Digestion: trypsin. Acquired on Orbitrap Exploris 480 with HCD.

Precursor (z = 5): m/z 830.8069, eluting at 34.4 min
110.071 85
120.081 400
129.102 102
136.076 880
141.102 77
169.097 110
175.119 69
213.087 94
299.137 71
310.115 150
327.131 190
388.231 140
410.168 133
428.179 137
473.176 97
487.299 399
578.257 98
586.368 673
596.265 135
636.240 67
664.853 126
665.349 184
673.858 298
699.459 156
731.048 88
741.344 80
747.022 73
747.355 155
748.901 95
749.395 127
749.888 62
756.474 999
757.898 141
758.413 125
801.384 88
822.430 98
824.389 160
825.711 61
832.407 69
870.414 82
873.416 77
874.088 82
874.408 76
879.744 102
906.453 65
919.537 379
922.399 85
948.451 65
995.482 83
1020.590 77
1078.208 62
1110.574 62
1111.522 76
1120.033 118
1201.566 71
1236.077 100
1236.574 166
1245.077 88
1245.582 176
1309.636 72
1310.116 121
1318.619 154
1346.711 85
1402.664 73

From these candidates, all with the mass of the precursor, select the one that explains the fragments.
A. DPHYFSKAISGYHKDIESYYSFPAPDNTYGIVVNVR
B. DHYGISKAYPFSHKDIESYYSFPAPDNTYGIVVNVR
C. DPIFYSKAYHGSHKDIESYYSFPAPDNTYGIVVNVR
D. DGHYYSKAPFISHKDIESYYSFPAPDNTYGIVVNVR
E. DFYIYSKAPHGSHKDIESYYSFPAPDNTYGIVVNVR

DGHYYSKAPFISHKDIESYYSFPAPDNTYGIVVNVR, listed as D.

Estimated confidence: confident, 99%
Peak annotations:
imm H: 110.071
imm F: 120.081
imm Y: 136.076
internal AP-CO: 141.102
internal AP: 169.097
y1: 175.119
internal PD: 213.087
b3: 310.115
internal PDN: 327.131
y3: 388.231
internal PDNT: 428.179
b4: 473.176
y4: 487.299
y5: 586.368
internal PAPDNT: 596.265
b5: 636.240
y12-H2O++: 664.853
y12-NH3++: 665.349
y12++: 673.858
y6: 699.459
b19+++: 747.022
b19+++ M+1: 747.355
y14-H2O++: 748.901
y14-NH3++: 749.395
y7: 756.474
y14++: 757.898
b20+++: 801.384
y15-H2O++: 822.430
y8: 919.537
b8: 922.399
y26+++: 995.482
y9: 1020.590
b19-NH3++: 1111.522
b19++: 1120.033
b20++: 1201.566
b21-H2O++: 1236.077
b21-NH3++: 1236.574
b21++: 1245.077
b21++ M+1: 1245.582
b22-NH3++: 1310.116
b22++: 1318.619
y12: 1346.711
b24++: 1402.664